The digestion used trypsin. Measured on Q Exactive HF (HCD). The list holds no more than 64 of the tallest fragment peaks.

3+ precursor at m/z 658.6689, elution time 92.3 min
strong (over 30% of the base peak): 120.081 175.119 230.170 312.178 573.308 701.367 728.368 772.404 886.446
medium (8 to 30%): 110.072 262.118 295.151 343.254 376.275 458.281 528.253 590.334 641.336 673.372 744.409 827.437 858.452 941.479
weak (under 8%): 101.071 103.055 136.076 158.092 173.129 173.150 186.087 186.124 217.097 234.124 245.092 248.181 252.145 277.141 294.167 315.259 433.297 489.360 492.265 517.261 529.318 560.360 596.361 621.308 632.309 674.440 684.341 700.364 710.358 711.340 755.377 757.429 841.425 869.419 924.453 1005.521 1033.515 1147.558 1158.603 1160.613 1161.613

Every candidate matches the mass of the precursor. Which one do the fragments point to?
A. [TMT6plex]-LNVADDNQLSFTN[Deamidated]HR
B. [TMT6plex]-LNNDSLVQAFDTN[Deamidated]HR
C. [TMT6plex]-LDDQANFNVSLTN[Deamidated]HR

C - [TMT6plex]-LDDQANFNVSLTN[Deamidated]HR. Matched b and y ions: 4 for A, 4 for B and 15 for C.

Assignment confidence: 99%
Annotated peaks:
* 175.119 = y1+
* 312.178 = y2+
* 528.253 = y4+
* 641.336 = y5+
* 728.368 = y6+
* 827.437 = y7+
* 941.479 = y8+
* 343.254 = b1+
* 458.281 = b2+
* 573.308 = b3+
* 701.367 = b4+
* 772.404 = b5+
* 886.446 = b6+
* 1033.515 = b7+
* 1147.558 = b8+
* 158.092 = y1-NH3+
* 294.167 = y2-H2O+
* 295.151 = y2-NH3+
* 710.358 = y6-H2O+
* 711.340 = y6-NH3+
* 924.453 = y8-NH3+
* 684.341 = b4-NH3+
* 755.377 = b5-NH3+
* 869.419 = b6-NH3+
* 315.259 = a1+
* 673.372 = a4+
* 744.409 = a5+
* 858.452 = a6+
* 1005.521 = a7+
* 186.087 = internal AN
* 234.124 = internal NF-CO
* 262.118 = internal NF
* 101.071 = immonium Q
* 110.072 = immonium H
* 120.081 = immonium F
* 230.170 = whole tag